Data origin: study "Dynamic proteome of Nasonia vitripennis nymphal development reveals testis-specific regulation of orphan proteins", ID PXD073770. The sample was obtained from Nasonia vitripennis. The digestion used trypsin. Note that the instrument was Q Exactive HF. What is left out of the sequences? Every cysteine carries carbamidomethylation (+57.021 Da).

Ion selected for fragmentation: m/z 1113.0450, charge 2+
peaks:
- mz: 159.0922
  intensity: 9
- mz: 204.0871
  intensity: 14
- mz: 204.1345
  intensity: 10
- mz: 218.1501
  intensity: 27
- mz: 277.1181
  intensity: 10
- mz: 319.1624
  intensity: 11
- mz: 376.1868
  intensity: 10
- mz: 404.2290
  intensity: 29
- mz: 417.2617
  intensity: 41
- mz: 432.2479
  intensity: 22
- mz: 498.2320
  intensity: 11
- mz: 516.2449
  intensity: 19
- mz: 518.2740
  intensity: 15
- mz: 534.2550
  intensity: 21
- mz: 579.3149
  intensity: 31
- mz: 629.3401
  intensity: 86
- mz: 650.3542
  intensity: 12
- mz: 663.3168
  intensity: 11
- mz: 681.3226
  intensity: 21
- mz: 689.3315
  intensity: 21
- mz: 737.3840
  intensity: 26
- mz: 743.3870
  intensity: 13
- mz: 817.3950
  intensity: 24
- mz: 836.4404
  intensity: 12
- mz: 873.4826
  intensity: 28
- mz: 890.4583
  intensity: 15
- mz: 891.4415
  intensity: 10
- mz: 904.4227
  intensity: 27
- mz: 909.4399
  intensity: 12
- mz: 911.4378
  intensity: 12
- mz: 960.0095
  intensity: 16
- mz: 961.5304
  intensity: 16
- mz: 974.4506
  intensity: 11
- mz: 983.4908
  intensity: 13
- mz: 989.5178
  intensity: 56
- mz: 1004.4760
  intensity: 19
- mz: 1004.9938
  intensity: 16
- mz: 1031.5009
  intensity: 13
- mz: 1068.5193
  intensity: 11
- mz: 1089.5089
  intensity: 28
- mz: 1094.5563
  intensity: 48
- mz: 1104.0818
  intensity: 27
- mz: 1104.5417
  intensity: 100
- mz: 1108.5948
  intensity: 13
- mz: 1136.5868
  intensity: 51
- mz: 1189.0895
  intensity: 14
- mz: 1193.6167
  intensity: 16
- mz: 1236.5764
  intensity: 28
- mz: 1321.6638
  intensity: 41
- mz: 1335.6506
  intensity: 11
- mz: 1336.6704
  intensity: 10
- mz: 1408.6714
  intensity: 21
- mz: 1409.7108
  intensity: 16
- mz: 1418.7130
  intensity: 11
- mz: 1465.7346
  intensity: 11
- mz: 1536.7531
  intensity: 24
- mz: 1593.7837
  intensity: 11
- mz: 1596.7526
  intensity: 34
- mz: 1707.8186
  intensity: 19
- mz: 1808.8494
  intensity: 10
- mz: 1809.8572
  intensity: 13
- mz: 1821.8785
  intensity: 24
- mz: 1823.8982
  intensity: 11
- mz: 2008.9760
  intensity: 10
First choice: LFRPDNFVFGQSGAGNNWAK
Confidence: 0.50
Lower-ranked matches: IFRPDNFVFGQSGAGNNWAK 0.50
I/L variants: identical fragment masses.
Precursor neutral mass: 2224.075 Da
Interpreted peaks for the leading candidate:
* 159.09 = immonium W
* 218.15 = y2+
* 404.23 = y3+
* 417.26 = b3+
* 518.27 = y4+
* 629.34 = b5+
* 689.33 = y6+
* 743.39 = b6+
* 817.40 = y8+
* 890.46 = b7+
* 904.42 = y9+
* 911.44 = b17++
* 961.53 = a8+
* 974.45 = y18-NH3++
* 989.52 = b8+
* 1004.48 = b18++
* 1031.50 = b19-NH3++
* 1089.51 = y11+
* 1104.54 = parent-NH3++
* 1108.59 = a9+
* 1136.59 = b9+
* 1193.62 = b10+
* 1236.58 = y12+
* 1321.66 = b11+
* 1335.65 = y13+
* 1465.73 = b13+
* 1536.75 = b14+
* 1593.78 = b15+
* 1596.75 = y15+
* 1707.82 = b16+
* 1808.85 = y17+
* 1809.86 = y17+ M+1
* 1821.88 = b17+